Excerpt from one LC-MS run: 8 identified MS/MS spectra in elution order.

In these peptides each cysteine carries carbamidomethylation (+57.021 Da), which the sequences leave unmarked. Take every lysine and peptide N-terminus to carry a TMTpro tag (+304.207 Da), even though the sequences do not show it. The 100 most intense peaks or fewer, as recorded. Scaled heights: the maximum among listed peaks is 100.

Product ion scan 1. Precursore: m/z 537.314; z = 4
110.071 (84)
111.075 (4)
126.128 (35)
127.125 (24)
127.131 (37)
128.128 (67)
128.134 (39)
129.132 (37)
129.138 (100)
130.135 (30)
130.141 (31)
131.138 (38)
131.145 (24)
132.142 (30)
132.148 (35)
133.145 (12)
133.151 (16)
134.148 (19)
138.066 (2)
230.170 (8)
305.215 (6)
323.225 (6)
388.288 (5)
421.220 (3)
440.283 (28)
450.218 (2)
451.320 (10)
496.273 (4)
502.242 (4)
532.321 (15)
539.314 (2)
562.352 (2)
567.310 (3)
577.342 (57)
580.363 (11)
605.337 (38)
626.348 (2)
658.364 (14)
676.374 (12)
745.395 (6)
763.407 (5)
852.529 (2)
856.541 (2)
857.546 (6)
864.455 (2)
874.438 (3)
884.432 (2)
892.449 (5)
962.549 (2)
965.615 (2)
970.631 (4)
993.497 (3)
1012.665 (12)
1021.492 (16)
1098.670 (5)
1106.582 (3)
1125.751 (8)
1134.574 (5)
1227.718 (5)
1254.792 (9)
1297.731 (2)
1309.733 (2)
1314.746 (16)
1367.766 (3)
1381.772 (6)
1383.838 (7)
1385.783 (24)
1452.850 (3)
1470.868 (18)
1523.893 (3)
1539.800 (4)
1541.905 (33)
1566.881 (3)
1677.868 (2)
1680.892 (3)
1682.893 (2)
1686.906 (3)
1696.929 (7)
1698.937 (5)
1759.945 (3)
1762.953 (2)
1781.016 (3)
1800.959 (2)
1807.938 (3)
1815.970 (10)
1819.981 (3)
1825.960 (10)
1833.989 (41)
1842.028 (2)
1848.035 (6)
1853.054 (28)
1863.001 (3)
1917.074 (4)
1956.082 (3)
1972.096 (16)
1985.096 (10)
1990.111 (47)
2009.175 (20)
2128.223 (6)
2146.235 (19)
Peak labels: y1 at 451.32 | y2 at 580.36 | y3 at 1012.67 | y4 at 1125.75 | y5 at 1254.79 | y6 at 1383.84 | y7 at 1470.87 | y8 at 1541.91 | b2 at 605.34 | b3 at 676.37 | b4 at 763.41 | b5 at 892.45 | b6 at 1021.49 | b7 at 1134.57 | b8 at 1566.88 | y2-H2O at 562.35 | y7-H2O at 1452.85 | y8-H2O at 1523.89 | b3-H2O at 658.36 | b4-H2O at 745.40 | b5-H2O at 874.44 | b6-H2O(2+) at 502.24 | a2 at 577.34 | a5 at 864.46 | a6 at 993.50 | a7 at 1106.58 | precursor at 2146.24 | Imm-H at 110.07 | cleaved tag at 305.22 | reporter at 126.13 | reporter at 127.13 | reporter at 127.13 | reporter at 128.13 | reporter at 128.13 | reporter at 129.13 | reporter at 129.14 | reporter at 130.14 | reporter at 130.14 | reporter at 131.14 | reporter at 131.15 | reporter at 132.14 | reporter at 132.15 | reporter at 133.15 | reporter at 133.15 | reporter at 134.15 | Imm-H iso1 at 111.08
Assignment: HYASEEIKEK [99%]
PTMs: only the fixed ones; Monoisotopic mass: 2145.2252 Da; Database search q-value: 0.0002; From protein: Spectrin beta chain (Sptbn1, A6JQC5); Location: 1982-1991; Precursor neutral mass: 2145.227 Da

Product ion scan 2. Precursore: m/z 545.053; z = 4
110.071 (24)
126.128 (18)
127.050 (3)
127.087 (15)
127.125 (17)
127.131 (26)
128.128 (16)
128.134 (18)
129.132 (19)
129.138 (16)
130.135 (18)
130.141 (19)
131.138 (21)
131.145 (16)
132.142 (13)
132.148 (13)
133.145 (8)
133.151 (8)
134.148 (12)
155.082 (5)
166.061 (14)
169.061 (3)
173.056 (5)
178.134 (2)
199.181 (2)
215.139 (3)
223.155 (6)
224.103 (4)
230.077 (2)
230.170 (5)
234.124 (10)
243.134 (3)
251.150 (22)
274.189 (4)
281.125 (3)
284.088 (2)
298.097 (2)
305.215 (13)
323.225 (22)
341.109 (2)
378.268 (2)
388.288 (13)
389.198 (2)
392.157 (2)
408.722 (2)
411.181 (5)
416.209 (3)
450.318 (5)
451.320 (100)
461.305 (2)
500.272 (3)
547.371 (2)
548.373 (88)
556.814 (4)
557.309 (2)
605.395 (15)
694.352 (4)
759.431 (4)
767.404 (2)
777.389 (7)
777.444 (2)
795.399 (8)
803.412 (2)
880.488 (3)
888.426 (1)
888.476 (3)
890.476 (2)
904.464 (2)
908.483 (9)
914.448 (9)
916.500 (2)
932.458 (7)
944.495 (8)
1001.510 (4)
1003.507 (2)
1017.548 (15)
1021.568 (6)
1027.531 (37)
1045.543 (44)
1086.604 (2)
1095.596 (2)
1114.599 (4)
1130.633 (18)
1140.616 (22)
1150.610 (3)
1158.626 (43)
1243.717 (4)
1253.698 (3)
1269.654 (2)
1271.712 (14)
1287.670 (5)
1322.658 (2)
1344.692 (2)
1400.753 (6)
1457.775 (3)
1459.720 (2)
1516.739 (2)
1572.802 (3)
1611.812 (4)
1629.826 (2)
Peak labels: y1 at 451.32 | y2 at 548.37 | y3 at 605.40 | y5 at 777.44 | b4(2+) at 408.72 | b5 at 944.50 | b6 at 1045.54 | b7 at 1158.63 | b8 at 1271.71 | b9 at 1400.75 | b10 at 1457.78 | b11 at 1572.80 | b12 at 1629.83 | y5-H2O at 759.43 | y6-H2O at 888.48 | y12-NH3(2+) at 803.41 | b6-H2O at 1027.53 | b7-H2O at 1140.62 | b8-H2O at 1253.70 | b12-H2O at 1611.81 | a5 at 916.50 | a6 at 1017.55 | a7 at 1130.63 | a8 at 1243.72 | int. GP-CO at 127.09 | int. GP at 155.08 | int. GD at 173.06 | int. TL at 215.14 | int. GDG at 230.08 | int. LE at 243.13 | int. HC at 298.10 | Imm-H at 110.07 | cleaved tag at 305.22 | reporter at 126.13 | reporter at 127.13 | reporter at 127.13 | reporter at 128.13 | reporter at 128.13 | reporter at 129.13 | reporter at 129.14 | reporter at 130.14 | reporter at 130.14 | reporter at 131.14 | reporter at 131.15 | reporter at 132.14 | reporter at 132.15 | reporter at 133.15 | reporter at 133.15 | reporter at 134.15
Assignment: IHCTQTLLEGDGPK [99%]
PTMs: only the fixed ones; Monoisotopic mass: 2176.1807 Da; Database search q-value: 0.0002; From protein: Cellular retinoic acid-binding protein 1 (Crabp1, P62966); Location: 94-107; Precursor neutral mass: 2176.183 Da

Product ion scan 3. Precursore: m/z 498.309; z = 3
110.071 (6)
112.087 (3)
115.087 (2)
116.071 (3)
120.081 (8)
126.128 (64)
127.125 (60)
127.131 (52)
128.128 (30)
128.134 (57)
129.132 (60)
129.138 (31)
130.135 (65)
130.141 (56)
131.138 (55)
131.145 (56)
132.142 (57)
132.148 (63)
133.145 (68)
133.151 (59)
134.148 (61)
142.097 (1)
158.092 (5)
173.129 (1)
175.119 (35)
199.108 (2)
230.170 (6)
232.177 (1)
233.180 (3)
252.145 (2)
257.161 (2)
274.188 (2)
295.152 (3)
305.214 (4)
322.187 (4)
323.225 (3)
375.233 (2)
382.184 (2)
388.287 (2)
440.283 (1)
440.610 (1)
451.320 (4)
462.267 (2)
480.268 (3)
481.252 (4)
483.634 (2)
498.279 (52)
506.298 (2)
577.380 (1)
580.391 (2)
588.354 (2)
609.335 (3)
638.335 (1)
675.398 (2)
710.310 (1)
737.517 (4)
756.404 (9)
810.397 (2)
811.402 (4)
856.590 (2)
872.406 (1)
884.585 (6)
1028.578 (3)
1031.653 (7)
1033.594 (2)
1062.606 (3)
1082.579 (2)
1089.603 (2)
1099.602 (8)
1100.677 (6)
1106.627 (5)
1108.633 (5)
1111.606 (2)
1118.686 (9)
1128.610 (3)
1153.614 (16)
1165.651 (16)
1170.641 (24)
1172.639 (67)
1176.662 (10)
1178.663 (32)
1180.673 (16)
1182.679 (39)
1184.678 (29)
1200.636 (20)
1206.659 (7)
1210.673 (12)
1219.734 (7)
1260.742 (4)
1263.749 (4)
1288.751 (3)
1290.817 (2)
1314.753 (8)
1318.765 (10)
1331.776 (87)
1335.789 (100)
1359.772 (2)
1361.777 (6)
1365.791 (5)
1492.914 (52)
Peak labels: y1 at 175.12 | y2 at 274.19 | y3 at 375.23 | y4 at 462.27 | y5 at 609.34 | y6 at 756.40 | b1 at 737.52 | b2 at 884.59 | b3 at 1031.65 | b4 at 1118.69 | b5 at 1219.73 | y1-NH3 at 158.09 | y2-NH3 at 257.16 | b4-H2O at 1100.68 | a2 at 856.59 | precursor at 1492.91 | Imm-R-NH3 at 112.09 | Imm-F at 120.08 | cleaved tag at 305.21 | reporter at 126.13 | reporter at 127.13 | reporter at 127.13 | reporter at 128.13 | reporter at 128.13 | reporter at 129.13 | reporter at 129.14 | reporter at 130.14 | reporter at 130.14 | reporter at 131.14 | reporter at 131.15 | reporter at 132.14 | reporter at 132.15 | reporter at 133.15 | reporter at 133.15 | reporter at 134.15
Assignment: KFFSTVR [90%]
PTMs: only the fixed ones; Monoisotopic mass: 1491.9059 Da; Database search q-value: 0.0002; From protein: (E3-independent) E2 ubiquitin-conjugating enzyme (Ube2o, A0A8I6A0W6); Location: 953-959; Precursor neutral mass: 1491.905 Da

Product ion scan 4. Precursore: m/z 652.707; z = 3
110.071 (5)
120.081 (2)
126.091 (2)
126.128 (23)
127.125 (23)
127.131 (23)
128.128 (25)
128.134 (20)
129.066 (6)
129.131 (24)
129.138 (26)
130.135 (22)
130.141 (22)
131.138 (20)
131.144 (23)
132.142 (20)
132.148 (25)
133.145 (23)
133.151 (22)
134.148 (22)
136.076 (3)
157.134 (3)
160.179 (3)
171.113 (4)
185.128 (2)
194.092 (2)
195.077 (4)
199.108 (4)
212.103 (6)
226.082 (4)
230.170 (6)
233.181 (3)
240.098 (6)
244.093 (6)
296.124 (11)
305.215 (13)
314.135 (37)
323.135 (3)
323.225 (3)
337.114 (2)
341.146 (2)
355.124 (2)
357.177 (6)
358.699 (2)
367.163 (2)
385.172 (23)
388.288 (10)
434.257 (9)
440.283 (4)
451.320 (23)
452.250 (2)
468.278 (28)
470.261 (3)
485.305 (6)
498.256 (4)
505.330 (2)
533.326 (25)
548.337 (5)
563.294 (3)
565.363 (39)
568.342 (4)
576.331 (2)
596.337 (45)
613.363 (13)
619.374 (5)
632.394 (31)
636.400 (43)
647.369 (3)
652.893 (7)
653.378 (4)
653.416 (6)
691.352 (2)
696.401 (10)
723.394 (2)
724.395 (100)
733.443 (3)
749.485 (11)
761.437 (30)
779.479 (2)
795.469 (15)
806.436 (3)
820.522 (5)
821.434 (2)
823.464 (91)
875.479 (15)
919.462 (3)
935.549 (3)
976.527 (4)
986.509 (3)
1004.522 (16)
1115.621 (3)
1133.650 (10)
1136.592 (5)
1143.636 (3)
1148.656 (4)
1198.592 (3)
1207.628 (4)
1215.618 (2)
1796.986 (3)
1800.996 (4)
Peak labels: y1 at 451.32 | y2 at 565.36 | y3 at 636.40 | y4 at 749.49 | y5 at 820.52 | y6 at 935.55 | y8 at 1133.65 | b1 at 468.28 | b2 at 596.34 | b3 at 724.40 | b4 at 823.46 | b7 at 1136.59 | b8 at 1207.63 | y2-NH3 at 548.34 | y3-NH3 at 619.37 | b4-NH3 at 806.44 | a1 at 440.28 | a2 at 568.34 | a3 at 696.40 | a4 at 795.47 | int. AL-CO at 157.13 | int. PT-CO at 171.11 | int. AL at 185.13 | int. PT at 199.11 | int. PTD-H2O at 296.12 | int. PTD at 314.14 | int. PTDA at 385.17 | int. PTDAL at 498.26 | Imm-Y at 136.08 | cleaved tag at 305.22 | reporter at 126.13 | reporter at 127.13 | reporter at 127.13 | reporter at 128.13 | reporter at 128.13 | reporter at 129.13 | reporter at 129.14 | reporter at 130.14 | reporter at 130.14 | reporter at 131.14 | reporter at 131.14 | reporter at 132.14 | reporter at 132.15 | reporter at 133.15 | reporter at 133.15 | reporter at 134.15
Assignment: YQQVPTDALANK [99%]
PTMs: only the fixed ones; Monoisotopic mass: 1955.0973 Da; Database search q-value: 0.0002; Precursor neutral mass: 1955.099 Da

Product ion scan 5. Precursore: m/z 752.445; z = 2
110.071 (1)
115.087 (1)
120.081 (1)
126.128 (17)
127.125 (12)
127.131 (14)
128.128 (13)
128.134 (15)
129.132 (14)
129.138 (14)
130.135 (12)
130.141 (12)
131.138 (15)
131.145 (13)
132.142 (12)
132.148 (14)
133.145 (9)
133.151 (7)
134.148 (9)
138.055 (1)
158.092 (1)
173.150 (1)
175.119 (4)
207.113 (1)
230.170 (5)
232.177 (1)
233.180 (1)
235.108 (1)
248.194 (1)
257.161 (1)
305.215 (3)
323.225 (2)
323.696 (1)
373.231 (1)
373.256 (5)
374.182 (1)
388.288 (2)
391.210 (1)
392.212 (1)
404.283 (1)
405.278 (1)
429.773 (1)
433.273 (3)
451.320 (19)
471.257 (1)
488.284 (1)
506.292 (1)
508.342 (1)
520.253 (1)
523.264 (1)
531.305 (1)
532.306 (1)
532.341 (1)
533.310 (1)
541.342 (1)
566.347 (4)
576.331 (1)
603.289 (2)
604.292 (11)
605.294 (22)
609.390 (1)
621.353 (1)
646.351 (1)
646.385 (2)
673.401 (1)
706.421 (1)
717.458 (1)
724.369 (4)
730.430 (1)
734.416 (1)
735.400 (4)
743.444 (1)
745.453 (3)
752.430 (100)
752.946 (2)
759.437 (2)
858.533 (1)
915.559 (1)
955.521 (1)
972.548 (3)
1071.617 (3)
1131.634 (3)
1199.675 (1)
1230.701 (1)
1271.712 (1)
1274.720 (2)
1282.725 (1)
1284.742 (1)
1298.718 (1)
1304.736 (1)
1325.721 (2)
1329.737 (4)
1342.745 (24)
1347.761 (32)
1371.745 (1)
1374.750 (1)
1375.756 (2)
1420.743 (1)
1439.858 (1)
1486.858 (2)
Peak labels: y1 at 175.12 | y3 at 373.26 | y4 at 488.28 | y6 at 646.35 | y7 at 759.44 | y9 at 972.55 | y10 at 1071.62 | b1 at 433.27 | b2 at 532.34 | b3 at 646.39 | b4 at 745.45 | b5 at 858.53 | b6 at 915.56 | b8 at 1131.63 | b9 at 1230.70 | y1-NH3 at 158.09 | y2-NH3 at 257.16 | y4-NH3 at 471.26 | y9-NH3 at 955.52 | a1 at 405.28 | a4 at 717.46 | precursor-H2O(2+) at 743.44 | cleaved tag at 305.22 | reporter at 126.13 | reporter at 127.13 | reporter at 127.13 | reporter at 128.13 | reporter at 128.13 | reporter at 129.13 | reporter at 129.14 | reporter at 130.14 | reporter at 130.14 | reporter at 131.14 | reporter at 131.15 | reporter at 132.14 | reporter at 132.15 | reporter at 133.15 | reporter at 133.15 | reporter at 134.15
Assignment: QVNVLGTDVVR [99%]
PTMs: only the fixed ones; Monoisotopic mass: 1502.8741 Da; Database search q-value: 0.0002; From protein: Synaptotagmin-like protein 5 (Sytl5, Q812E4); Location: 130-140; Precursor neutral mass: 1502.875 Da

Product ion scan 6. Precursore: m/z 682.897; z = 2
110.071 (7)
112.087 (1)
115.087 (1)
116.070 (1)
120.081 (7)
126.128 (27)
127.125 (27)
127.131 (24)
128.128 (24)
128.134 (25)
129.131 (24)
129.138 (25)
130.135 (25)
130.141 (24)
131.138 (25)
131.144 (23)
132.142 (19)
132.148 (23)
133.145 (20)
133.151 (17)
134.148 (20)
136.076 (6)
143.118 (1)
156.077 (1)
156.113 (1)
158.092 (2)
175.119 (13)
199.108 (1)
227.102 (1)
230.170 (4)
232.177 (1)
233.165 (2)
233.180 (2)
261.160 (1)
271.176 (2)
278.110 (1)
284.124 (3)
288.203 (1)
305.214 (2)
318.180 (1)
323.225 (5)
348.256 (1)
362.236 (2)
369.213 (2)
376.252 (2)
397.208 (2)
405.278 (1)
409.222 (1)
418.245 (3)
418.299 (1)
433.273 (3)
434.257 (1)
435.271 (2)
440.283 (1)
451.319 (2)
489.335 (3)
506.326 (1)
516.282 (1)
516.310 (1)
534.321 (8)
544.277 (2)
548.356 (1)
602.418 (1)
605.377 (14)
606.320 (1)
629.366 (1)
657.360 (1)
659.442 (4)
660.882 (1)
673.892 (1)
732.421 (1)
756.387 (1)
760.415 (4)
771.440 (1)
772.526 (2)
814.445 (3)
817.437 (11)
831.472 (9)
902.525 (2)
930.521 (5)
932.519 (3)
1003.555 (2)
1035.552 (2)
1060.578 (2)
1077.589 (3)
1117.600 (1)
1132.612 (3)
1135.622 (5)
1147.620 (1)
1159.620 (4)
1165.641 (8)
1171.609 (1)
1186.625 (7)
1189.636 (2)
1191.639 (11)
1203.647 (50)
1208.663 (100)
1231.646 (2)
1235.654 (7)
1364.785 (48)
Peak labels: y1 at 175.12 | y2 at 288.20 | y3 at 435.27 | y4 at 548.36 | y5 at 605.38 | y7 at 831.47 | y8 at 932.52 | y9 at 1003.56 | b1 at 362.24 | b2 at 433.27 | b3 at 534.32 | b5 at 760.42 | b6 at 817.44 | b7 at 930.52 | b8 at 1077.59 | y1-NH3 at 158.09 | y2-NH3 at 271.18 | y3-NH3 at 418.25 | y7-NH3 at 814.45 | b3-H2O at 516.31 | a2 at 405.28 | a3 at 506.33 | a5 at 732.42 | a7 at 902.53 | precursor-H2O(2+) at 673.89 | precursor at 1364.79 | int. PEG at 284.12 | int. GIF at 318.18 | int. PEGI at 397.21 | int. PEGIF at 544.28 | int. PEGIFL at 657.36 | Imm-R-NH3 at 112.09 | Imm-F at 120.08 | cleaved tag at 305.21 | reporter at 126.13 | reporter at 127.13 | reporter at 127.13 | reporter at 128.13 | reporter at 128.13 | reporter at 129.13 | reporter at 129.14 | reporter at 130.14 | reporter at 130.14 | reporter at 131.14 | reporter at 131.14 | reporter at 132.14 | reporter at 132.15 | reporter at 133.15 | reporter at 133.15 | reporter at 134.15
Assignment: GATPEGIFLR [99%]
PTMs: only the fixed ones; Monoisotopic mass: 1363.7784 Da; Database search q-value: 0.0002; From protein: Golgi brefeldin A resistant guanine nucleotide exchange factor 1 (Gbf1, F1M8X9); Location: 908-917; Precursor neutral mass: 1363.779 Da

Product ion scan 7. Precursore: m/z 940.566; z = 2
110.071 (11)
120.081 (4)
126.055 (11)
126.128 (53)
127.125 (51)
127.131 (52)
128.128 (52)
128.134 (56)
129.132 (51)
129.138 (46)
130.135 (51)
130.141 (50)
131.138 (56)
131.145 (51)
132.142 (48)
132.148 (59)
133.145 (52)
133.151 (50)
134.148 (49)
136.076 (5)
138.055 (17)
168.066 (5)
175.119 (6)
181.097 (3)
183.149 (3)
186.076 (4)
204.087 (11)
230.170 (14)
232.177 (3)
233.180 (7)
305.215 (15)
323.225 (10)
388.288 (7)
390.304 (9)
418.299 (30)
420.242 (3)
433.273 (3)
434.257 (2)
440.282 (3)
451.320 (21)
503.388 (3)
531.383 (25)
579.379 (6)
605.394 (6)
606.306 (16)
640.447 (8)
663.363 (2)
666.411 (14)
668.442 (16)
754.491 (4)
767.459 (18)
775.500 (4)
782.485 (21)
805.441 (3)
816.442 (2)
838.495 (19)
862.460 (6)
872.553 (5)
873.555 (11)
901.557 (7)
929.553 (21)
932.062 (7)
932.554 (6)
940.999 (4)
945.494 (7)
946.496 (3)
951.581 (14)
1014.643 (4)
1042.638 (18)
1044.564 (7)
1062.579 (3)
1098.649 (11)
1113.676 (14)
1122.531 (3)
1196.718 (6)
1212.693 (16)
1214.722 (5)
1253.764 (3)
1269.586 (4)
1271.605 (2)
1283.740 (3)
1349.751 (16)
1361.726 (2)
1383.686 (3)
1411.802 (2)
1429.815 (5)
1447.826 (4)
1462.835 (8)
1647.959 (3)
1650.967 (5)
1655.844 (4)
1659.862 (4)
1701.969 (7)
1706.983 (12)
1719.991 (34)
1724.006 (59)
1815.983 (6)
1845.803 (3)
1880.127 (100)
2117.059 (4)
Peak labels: y1 at 451.32 | y2 at 579.38 | y3 at 666.41 | y4 at 767.46 | y5 at 838.50 | y6 at 951.58 | y7 at 1098.65 | y8 at 1212.69 | y9 at 1349.75 | y10 at 1462.84 | b1 at 418.30 | b2 at 531.38 | b3 at 668.44 | b4 at 782.49 | b5 at 929.55 | b6 at 1042.64 | b7 at 1113.68 | b8 at 1214.72 | b10 at 1429.82 | b8-H2O at 1196.72 | b9-H2O at 1283.74 | b10-H2O at 1411.80 | a1 at 390.30 | a2 at 503.39 | a3 at 640.45 | a4 at 754.49 | a5 at 901.56 | a6 at 1014.64 | precursor-NH3(2+) at 932.06 | precursor at 1880.13 | Imm-H at 110.07 | Imm-F at 120.08 | cleaved tag at 305.22 | reporter at 126.13 | reporter at 127.13 | reporter at 127.13 | reporter at 128.13 | reporter at 128.13 | reporter at 129.13 | reporter at 129.14 | reporter at 130.14 | reporter at 130.14 | reporter at 131.14 | reporter at 131.15 | reporter at 132.14 | reporter at 132.15 | reporter at 133.15 | reporter at 133.15 | reporter at 134.15
Assignment: LLHNFLATSQK [99%]
PTMs: only the fixed ones; Monoisotopic mass: 1879.1177 Da; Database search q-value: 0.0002; From protein: Acyl-CoA thioesterase 9 (Acot9, F7ETS0); Location: 65-75; Precursor neutral mass: 1879.117 Da

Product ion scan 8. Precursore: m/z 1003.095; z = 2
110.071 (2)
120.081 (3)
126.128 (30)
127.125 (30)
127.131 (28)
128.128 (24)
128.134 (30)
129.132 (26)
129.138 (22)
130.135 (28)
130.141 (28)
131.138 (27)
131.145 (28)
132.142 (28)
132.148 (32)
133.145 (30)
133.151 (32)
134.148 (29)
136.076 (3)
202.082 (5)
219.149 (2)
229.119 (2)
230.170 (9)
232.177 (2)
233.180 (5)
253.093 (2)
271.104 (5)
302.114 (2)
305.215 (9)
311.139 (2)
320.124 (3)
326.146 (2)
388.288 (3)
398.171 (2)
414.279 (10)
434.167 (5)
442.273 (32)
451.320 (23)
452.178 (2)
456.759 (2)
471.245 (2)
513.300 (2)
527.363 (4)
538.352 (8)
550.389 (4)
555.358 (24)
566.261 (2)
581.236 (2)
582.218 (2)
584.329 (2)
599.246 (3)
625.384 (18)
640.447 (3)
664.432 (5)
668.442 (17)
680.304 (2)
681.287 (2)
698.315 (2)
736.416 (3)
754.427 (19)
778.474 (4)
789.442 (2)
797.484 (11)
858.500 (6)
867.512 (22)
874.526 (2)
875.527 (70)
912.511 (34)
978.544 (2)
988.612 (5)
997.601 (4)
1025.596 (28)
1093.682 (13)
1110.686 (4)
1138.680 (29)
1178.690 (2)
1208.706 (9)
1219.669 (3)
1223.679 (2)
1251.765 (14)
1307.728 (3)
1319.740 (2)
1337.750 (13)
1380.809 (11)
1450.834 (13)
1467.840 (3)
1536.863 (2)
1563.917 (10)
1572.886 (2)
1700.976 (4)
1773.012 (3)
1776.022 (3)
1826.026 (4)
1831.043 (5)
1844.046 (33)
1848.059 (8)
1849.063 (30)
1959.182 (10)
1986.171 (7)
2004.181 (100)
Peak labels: y1 at 451.32 | y2 at 538.35 | y3 at 625.38 | y4 at 754.43 | y5 at 867.51 | y7 at 1093.68 | y8 at 1208.71 | y9 at 1337.75 | y10 at 1450.83 | y11 at 1563.92 | b1 at 442.27 | b2 at 555.36 | b3 at 668.44 | b4 at 797.48 | b5 at 912.51 | b6 at 1025.60 | b6(2+) at 513.30 | b7 at 1138.68 | b8 at 1251.77 | b9 at 1380.81 | b10 at 1467.84 | y4-H2O at 736.42 | y9-H2O at 1319.74 | b11-H2O at 1536.86 | a1 at 414.28 | a2 at 527.36 | a3 at 640.45 | a6 at 997.60 | a7 at 1110.69 | int. DL at 229.12 | int. LIED at 471.25 | Imm-H at 110.07 | cleaved tag at 305.22 | reporter at 126.13 | reporter at 127.13 | reporter at 127.13 | reporter at 128.13 | reporter at 128.13 | reporter at 129.13 | reporter at 129.14 | reporter at 130.14 | reporter at 130.14 | reporter at 131.14 | reporter at 131.15 | reporter at 132.14 | reporter at 132.15 | reporter at 133.15 | reporter at 133.15 | reporter at 134.15
Assignment: HLIEDLIIESSK [99%]
PTMs: only the fixed ones; Monoisotopic mass: 2004.1752 Da; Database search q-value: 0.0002; Precursor neutral mass: 2004.175 Da

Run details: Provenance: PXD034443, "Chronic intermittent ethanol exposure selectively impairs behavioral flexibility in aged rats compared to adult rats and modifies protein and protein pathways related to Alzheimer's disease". Origin (species): Rattus norvegicus. Conditions of this sample: material: hippocampus; time: young adult (8 weeks old at start); tmt mix: ethanol gavage and water gavage rats; fraction: 3. Proteins were proteolysed with trypsin. MS instrument: Q Exactive HF.